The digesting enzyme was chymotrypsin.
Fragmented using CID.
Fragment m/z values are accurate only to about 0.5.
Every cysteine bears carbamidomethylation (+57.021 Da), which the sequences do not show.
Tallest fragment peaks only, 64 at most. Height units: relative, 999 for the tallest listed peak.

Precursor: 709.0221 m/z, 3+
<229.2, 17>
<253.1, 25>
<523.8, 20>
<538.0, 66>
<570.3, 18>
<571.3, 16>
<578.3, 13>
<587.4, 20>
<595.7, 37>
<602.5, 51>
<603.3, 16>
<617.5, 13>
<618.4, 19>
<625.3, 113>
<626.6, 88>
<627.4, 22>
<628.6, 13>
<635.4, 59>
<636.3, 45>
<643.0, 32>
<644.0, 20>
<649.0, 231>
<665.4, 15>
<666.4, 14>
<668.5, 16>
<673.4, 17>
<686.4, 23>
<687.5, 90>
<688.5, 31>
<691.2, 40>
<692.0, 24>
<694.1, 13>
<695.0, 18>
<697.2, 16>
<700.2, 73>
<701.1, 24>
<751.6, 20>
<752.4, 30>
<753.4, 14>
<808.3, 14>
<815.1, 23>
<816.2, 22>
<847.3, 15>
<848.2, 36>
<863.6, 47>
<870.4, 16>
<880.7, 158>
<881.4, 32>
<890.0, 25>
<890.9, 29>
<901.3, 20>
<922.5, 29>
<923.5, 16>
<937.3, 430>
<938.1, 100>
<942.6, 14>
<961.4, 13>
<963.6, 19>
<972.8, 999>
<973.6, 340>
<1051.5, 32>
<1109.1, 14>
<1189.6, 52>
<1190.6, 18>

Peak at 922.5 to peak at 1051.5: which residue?
The match is glutamate (E): gap 129.0, residue mass 129.0.

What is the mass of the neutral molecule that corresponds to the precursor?
2124.044 Da, found by subtracting 1.00728 from the m/z and multiplying the difference by 3.

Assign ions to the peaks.
253.1 = y(2)+, 752.4 = y(6)+, 922.5 = y(8)+, 1051.5 = y(9)+, 686.4 = b(6)+, 538.0 = b(9)++, 602.5 = b(10)++, 687.5 = b(12)++, 751.6 = b(13)++, 880.7 = b(15)++, 937.3 = b(16)++, 625.3 = b(16)+++, 972.8 = b(17)++, 649.0 = b(17)+++, 890.0 = y(15)-H2O++, 753.4 = y(6)+ 13C, 923.5 = y(8)+ 13C

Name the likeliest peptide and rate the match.
1. ARTDLEM(ox)QIEGLKEELAY (secure)

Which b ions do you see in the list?
b6, b9, b10, b12, b13, b15, b16 and b17.

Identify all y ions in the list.
y2, y6, y8 and y9.